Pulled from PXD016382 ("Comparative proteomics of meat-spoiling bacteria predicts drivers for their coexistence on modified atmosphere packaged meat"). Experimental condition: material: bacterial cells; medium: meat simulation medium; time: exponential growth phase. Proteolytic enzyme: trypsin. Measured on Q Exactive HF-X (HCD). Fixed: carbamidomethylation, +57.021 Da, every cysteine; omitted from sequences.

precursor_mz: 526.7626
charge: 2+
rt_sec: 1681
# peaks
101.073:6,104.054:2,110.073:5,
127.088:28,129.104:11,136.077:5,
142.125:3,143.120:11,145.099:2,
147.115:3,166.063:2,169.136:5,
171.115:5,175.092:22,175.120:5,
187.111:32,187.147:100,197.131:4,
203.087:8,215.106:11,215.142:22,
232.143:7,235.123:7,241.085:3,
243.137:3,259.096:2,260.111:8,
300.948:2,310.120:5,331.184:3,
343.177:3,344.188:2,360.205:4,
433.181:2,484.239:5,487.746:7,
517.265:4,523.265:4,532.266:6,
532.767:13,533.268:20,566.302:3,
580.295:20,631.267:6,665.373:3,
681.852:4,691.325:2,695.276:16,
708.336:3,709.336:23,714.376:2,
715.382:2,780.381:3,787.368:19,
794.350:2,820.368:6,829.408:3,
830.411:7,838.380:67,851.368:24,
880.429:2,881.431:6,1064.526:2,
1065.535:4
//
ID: TIEEGYQGR (0.99)
Modifications: none; Chemical formula: C44H69N13O17; Monoisotopic mass: 1051.4934 Da; Error: +16.3 ppm; Bond coverage: 7 of 8; Source protein: Amidohydrolase family protein (RAK27_17035, A0AAW9K3I4); Protein's organism: Carnobacterium maltaromaticum; Precursor neutral mass: 1051.511 Da; Residues whose order the peaks leave open: T1-I2
Peak labels: 175.12 -> y1, 232.14 -> y2, 360.21 -> y3, 523.27 -> y4, 580.30 -> y5, 709.34 -> y6, 838.38 -> y7, 215.14 -> b2, 344.19 -> b3, 343.18 -> y3-NH3, 691.33 -> y6-H2O, 820.37 -> y7-H2O, 197.13 -> b2-H2O, 187.15 -> a2, 241.09 -> EE-H2O internal, 243.14 -> IE internal, 259.10 -> EE internal, 101.07 -> immonium Q, 136.08 -> immonium Y